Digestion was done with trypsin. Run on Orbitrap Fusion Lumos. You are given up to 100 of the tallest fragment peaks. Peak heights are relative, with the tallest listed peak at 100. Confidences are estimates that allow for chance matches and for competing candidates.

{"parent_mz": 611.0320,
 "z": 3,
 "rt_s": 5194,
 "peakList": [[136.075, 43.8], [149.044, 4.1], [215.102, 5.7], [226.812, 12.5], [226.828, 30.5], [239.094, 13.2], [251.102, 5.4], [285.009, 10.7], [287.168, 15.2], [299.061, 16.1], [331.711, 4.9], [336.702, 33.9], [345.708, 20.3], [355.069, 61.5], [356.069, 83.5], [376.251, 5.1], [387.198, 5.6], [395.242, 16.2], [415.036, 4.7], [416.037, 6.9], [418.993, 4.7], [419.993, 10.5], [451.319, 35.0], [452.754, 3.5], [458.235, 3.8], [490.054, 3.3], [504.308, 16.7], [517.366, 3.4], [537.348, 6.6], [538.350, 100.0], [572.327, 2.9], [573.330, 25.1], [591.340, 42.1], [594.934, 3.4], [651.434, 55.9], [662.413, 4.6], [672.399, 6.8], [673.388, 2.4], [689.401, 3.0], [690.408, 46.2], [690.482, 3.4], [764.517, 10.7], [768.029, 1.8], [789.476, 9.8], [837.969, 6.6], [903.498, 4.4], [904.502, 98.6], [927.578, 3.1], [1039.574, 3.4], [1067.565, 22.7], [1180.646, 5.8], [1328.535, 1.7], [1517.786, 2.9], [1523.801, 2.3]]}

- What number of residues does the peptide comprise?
  Residue count: 11.

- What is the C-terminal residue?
  It is lysine (K).

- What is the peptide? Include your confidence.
  [TMTpro]-AQSVVDYLISK[TMTpro] [confident, 99%]

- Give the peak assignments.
  136.075 = Imm-Y, 215.102 = internal-VD, 376.251 = b(1), 451.319 = y(1), 504.308 = b(2), 538.350 = y(2), 573.330 = b(3)-H2O, 591.340 = b(3), 651.434 = y(3), 662.413 = a(4), 672.399 = b(4)-H2O, 673.388 = b(4)-NH3, 690.408 = b(4), 764.517 = y(4), 789.476 = b(5), 904.502 = b(6), 927.578 = y(5), 1039.574 = a(7), 1067.565 = b(7), 1180.646 = b(8)

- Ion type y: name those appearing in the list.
  y1, y2, y3, y4 and y5.

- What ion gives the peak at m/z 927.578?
  The signal at m/z 927.578 is annotated y(5): the last 5 residues (YLISK), charge 1+.

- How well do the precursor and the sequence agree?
  Theoretical m/z 611.0322; mass error -0.3 ppm.

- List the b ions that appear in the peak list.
  b1, b2, b3, b4, b5, b6, b7 and b8.